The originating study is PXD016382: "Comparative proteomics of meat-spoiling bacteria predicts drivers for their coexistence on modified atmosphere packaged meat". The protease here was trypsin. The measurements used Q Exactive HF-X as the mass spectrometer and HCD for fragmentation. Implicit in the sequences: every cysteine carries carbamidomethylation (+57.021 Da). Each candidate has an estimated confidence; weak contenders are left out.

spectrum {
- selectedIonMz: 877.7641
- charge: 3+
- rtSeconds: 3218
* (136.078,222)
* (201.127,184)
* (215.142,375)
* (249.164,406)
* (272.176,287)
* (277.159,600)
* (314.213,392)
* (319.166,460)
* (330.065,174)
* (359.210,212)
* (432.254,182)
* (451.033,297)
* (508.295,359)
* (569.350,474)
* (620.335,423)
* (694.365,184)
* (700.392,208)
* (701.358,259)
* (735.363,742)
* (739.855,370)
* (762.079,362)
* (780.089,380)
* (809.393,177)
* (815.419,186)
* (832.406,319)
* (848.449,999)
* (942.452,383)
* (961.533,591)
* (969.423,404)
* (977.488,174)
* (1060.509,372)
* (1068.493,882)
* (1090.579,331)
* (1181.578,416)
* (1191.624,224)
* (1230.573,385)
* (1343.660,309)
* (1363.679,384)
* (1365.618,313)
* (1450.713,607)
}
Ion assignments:
201.127  int. TV
215.142  int. TI
314.213  int. TVI
319.166  y_3
432.254  y_4
508.295  b_5
620.335  y_6
694.365  b_7
735.363  y_7
809.393  b_8
848.449  y_8
961.533  y_9
969.423  b_9
1068.493  b_10
1090.579  y_10
1181.578  b_11
1191.624  y_11
1363.679  y_13
1450.713  y_14
Potential peptides:
1. GHTVIGEDCVISGDTEIIDSTIGDK (0.99)
Monoisotopic mass: 2630.2381 Da; Intensity explained: 55%; Bonds covered: 15 of 24; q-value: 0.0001; Organism: Brochothrix thermosphacta; Residues the ladder does not order: G1-I5, G6-E7, G13-D14, S20-T21, G23-K25